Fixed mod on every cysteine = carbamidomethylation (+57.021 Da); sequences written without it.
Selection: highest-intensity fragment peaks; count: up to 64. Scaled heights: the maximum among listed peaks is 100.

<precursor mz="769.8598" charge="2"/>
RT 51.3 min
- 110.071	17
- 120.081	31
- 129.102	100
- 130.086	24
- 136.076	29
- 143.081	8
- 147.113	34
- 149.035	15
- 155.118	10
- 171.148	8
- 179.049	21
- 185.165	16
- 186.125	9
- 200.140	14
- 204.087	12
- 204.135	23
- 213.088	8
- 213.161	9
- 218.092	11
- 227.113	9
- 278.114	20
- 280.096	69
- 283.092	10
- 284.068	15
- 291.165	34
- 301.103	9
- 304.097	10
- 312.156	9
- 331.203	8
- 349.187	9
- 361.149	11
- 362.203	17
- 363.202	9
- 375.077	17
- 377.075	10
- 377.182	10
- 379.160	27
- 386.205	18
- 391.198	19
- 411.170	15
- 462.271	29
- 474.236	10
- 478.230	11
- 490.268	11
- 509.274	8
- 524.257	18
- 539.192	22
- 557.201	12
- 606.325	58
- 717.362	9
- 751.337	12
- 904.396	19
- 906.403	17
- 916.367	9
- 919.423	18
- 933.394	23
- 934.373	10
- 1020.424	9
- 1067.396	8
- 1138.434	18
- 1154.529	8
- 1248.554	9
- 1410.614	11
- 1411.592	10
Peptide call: KAADDTW[+15.9949]EPFASGK [favoured]
Precursor neutral mass: 1537.705 Da
Fragment matches: 120.08 [F immonium] | 129.10 [y1-18] | 130.09 [y1-17] | 147.11 [y1] | 186.13 [y2-18] | 200.14 [b2] | 204.14 [y2] | 291.17 [y3] | 362.20 [y4] | 386.21 [b4] | 509.27 [y5] | 606.33 [y6] | 717.36 [y7-18] | 916.37 [b8-17] | 919.42 [y8-18] | 933.39 [b8] | 1248.55 [b11] | 1410.61 [y13]

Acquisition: The biological source of the sample is Homo sapiens. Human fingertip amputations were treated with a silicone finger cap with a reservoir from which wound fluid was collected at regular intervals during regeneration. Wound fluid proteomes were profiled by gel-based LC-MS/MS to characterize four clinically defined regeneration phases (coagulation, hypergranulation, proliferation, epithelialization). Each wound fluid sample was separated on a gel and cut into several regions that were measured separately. Recorded for this sample: material: wound fluid; clinical group: fingertip amputation wound; treatment: silicone finger cap. The proteins underwent trypsin digestion. Measured on Q Exactive HF.